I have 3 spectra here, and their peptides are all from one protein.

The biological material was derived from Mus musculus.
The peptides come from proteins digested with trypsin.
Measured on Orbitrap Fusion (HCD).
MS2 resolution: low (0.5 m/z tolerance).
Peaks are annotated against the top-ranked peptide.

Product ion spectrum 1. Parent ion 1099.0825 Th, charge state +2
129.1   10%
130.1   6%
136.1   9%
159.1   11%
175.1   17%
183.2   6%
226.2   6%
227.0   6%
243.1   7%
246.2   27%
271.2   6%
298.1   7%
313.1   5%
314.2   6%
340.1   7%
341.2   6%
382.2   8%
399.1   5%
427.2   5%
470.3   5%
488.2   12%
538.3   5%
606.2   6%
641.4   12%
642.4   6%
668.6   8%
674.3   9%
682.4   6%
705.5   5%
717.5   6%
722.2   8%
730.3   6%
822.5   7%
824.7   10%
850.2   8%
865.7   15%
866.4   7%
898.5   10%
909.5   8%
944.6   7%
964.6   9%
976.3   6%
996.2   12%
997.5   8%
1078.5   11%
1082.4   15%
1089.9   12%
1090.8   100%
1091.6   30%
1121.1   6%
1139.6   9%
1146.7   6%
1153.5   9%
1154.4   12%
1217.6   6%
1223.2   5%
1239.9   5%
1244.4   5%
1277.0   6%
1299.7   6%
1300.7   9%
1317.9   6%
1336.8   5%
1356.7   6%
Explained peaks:
175.1 y1
243.1 a2
246.2 y2
271.2 b2
382.2 b3-17
399.1 b3
470.3 y4-18
488.2 y4
641.4 b5
642.4 b5 13C
730.3 y6
898.5 b7
1089.9 precursor-18^2
1139.6 b9
1299.7 y11
Peptide call: NRQLEQELQQLSLELEAR
Est. probability: 99%

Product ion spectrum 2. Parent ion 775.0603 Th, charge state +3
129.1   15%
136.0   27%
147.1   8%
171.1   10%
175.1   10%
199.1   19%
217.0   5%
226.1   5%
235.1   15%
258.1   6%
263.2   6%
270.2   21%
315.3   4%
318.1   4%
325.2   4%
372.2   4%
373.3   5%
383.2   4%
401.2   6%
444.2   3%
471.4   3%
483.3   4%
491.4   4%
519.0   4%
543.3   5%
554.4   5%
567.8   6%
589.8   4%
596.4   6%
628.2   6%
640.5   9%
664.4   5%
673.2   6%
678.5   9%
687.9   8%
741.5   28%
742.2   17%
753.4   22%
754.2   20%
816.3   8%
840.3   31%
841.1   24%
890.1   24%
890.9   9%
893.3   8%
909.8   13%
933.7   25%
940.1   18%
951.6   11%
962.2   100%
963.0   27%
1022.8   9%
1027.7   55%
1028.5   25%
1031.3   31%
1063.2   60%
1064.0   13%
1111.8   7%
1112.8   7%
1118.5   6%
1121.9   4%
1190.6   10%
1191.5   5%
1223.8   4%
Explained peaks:
171.1 a2
175.1 y1
199.1 b2
270.2 b3
401.2 b4
471.4 y4
640.5 y13^2
687.9 y14-18^2
741.5 y23^3
753.4 y15^2
840.3 y17^2
890.1 y18^2
933.7 y19^2
962.2 y20^2
1027.7 y21^2
1063.2 y22^2
1111.8 y23^2
1118.5 y11-17
Peptide call: TPAMGSVSSLISGRPCPGGPAPQR
Est. probability: 99%

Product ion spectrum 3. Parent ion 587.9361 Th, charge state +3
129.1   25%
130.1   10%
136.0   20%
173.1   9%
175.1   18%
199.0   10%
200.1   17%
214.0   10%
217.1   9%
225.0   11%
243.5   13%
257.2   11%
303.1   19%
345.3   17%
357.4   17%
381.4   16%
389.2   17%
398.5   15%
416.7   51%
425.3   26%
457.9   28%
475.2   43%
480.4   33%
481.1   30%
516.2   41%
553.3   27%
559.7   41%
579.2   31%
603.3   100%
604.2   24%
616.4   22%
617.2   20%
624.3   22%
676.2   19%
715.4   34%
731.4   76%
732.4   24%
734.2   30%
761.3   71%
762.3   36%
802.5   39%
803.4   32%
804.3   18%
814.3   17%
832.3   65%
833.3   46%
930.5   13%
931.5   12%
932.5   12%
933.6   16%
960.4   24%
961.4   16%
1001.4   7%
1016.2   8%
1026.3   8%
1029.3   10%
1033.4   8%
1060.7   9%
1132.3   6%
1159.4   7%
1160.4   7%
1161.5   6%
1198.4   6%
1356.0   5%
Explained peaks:
175.1 y1
303.1 y2
381.4 b7^2
416.7 b8^2
475.2 y4
480.4 b9^2
516.2 b10^2
603.3 y5
604.2 y5 13C
731.4 y6
732.4 y6 13C
761.3 b7
762.3 b7 13C
802.5 y7
814.3 b8-18
832.3 b8
930.5 y8
960.4 b9
961.4 b9 13C
1001.4 y9
1159.4 b11
Peptide call: ERGEDCAAQAQQATQR
Est. probability: 99%

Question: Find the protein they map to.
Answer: Leucine zipper putative tumor suppressor 2 (Lzts2, Q91YU6).

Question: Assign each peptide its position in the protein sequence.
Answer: TPAMGSVSSLISGRPCPGGPAPQR (23-46), ERGEDCAAQAQQATQR (369-384), NRQLEQELQQLSLELEAR (630-647).

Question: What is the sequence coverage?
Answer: They account for 58 of the protein's 671 residues (9%).